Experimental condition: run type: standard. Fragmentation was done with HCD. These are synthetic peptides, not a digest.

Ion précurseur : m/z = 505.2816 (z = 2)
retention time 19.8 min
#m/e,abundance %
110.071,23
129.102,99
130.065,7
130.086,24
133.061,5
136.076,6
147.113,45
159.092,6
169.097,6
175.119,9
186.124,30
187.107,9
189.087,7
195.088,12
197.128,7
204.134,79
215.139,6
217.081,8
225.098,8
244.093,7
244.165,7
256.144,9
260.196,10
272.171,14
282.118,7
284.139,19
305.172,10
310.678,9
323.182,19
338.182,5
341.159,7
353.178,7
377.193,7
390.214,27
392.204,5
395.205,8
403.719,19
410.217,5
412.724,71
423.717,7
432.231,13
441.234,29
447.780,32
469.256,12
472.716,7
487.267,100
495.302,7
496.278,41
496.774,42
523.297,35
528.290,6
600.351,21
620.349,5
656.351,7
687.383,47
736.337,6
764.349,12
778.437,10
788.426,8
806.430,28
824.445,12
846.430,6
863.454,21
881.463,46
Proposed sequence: KGHSLPWGK
Assignment confidence: 99%
Monoisotopic mass: 1008.5505 Da; Bond coverage: 8 of 8
Assigned peaks:
m/z 110.071: H immonium
m/z 129.102: y1-H2O
m/z 130.086: y1-NH3
m/z 147.113: y1
m/z 159.092: W immonium
m/z 169.097: b2-NH3
m/z 186.124: b2
m/z 187.107: y2-NH3
m/z 195.088: int. GH
m/z 204.134: y2
m/z 225.098: int. HS
m/z 256.144: int. PW-CO
m/z 282.118: int. GHS
m/z 284.139: int. PW
m/z 305.172: b3-H2O
m/z 310.678: b6++
m/z 323.182: b3
m/z 338.182: int. HSL
m/z 341.159: int. PWG
m/z 390.214: y3
m/z 392.204: b4-H2O
m/z 395.205: b7-NH3++
m/z 403.719: b7++
m/z 410.217: b4
m/z 412.724: y7++
m/z 423.717: b8-NH3++
m/z 432.231: b8++
m/z 441.234: y8++
m/z 469.256: y4-H2O
m/z 487.267: y4
m/z 495.302: a5
m/z 496.278: parent-H2O++
m/z 496.774: parent-NH3++
m/z 523.297: b5
m/z 600.351: y5
m/z 620.349: b6
m/z 687.383: y6
m/z 778.437: a7
m/z 788.426: b7-H2O
m/z 806.430: b7
m/z 824.445: y7
m/z 846.430: b8-NH3
m/z 863.454: b8
m/z 881.463: y8